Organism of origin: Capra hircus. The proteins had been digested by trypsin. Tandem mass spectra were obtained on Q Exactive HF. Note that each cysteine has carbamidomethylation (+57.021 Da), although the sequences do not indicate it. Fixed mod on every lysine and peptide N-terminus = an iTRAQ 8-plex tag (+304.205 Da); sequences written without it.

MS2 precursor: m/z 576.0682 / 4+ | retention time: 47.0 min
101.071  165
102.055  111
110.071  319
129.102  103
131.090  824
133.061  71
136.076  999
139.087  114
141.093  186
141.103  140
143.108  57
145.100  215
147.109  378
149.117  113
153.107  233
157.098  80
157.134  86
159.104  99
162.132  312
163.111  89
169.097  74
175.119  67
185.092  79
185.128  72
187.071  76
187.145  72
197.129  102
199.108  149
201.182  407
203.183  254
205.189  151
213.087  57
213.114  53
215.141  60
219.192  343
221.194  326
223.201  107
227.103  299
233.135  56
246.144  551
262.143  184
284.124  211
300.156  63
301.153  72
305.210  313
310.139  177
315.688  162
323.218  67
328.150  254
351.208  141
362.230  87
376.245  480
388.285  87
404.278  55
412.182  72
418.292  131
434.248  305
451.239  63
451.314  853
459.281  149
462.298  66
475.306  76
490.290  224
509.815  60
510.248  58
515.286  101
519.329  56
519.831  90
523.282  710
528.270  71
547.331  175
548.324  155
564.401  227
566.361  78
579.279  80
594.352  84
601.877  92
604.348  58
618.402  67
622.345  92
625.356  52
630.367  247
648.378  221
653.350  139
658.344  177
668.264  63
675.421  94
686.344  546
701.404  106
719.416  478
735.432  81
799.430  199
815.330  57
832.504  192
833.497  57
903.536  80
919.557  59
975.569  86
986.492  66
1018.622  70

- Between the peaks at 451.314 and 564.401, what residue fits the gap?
  The difference is 113.087, which corresponds to leucine or isoleucine (L/I), residue mass 113.084.

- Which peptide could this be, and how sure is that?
  AM(+15.99)YLPETLSPADQLK (confidence 99%)

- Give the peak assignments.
  451.314: y1 +K, 564.401: y2 +L, 975.569: y6, 376.245: b1 +A, 523.282: b2 +M(+15.99), 686.344: b3 +Y, 799.430: b4 +L, 675.421: y3-17, 630.367: y9-17^2+, 459.281: b2-64, 622.345: b3-64, 735.432: b4-64, 658.344: a3, 284.124: internal PAD, 310.139: internal PET-18, 328.150: internal PET, 412.182: internal PADQ, 101.071: imm Q, 102.055: imm E, 136.076: imm Y, 305.210: whole tag

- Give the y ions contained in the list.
  y1, y2 and y6.

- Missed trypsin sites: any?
  None present.